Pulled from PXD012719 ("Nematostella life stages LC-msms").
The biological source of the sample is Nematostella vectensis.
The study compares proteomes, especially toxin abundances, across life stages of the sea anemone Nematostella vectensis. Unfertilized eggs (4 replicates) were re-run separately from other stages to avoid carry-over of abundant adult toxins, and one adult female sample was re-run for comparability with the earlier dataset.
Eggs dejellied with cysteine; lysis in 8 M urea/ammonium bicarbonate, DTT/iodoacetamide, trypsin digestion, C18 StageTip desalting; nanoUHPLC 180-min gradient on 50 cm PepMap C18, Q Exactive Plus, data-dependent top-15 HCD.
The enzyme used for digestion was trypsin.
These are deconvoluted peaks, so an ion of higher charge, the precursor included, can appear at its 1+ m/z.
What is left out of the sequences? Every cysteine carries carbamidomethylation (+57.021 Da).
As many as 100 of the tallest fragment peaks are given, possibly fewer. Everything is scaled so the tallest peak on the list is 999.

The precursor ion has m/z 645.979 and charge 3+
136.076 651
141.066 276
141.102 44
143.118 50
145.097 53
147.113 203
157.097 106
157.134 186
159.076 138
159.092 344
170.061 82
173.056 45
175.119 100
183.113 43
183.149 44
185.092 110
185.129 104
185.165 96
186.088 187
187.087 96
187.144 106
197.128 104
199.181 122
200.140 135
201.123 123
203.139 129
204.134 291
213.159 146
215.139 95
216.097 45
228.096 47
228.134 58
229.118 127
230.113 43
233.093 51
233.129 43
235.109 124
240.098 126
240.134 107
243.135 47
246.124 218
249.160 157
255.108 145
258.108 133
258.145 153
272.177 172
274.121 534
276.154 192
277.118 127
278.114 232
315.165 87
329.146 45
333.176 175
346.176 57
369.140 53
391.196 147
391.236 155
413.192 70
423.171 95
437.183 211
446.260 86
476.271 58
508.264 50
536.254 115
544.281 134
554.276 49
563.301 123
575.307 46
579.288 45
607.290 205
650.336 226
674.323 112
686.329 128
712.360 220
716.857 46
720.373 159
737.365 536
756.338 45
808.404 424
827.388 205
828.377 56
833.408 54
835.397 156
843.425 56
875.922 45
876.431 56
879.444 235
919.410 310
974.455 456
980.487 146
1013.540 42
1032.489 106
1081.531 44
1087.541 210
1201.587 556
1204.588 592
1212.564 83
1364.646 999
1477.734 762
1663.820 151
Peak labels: 147.113 -> y1 +K, 204.134 -> y2 +G, 333.176 -> y3 +E, 446.260 -> y4 +I, 575.307 -> y5 +E, 712.360 -> y6 +H, 827.388 -> y7 +D, 974.455 -> y8 +F, 1087.541 -> y9 +L, 544.281 -> y9++, 1201.587 -> y10 +N, 1364.646 -> y11 +Y, 1477.734 -> y12 +L, 1663.820 -> y13 +W, 875.922 -> y14++ +S, 186.088 -> b3 +GGA, 315.165 -> y3-H2O, 674.323 -> y11-NH3++, 255.108 -> b4-H2O, 554.276 -> b6-H2O, 216.097 -> int GAS, 391.196 -> int LYN, 136.076 -> imm. Y, 159.092 -> imm. W, 876.431 -> y14++ iso1
Putative IDs: {"GGASWLYNLFDHEIEGK": 0.99}
Modified residues: none; Formula: C89H126N22O27; Calculated mass: 1934.9163 Da; Intensity explained: 39%; Bonds covered: 14 of 16; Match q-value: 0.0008; From protein: Bactericidal permeability-increasing protein (NEMVEDRAFT_v1g170435, A7SGM5); Protein positions: 168-184; Species: Nematostella vectensis; Observed mass: 1934.915 Da; Specificity: one end was not made by the enzyme; Residues the ladder does not order: G1-A3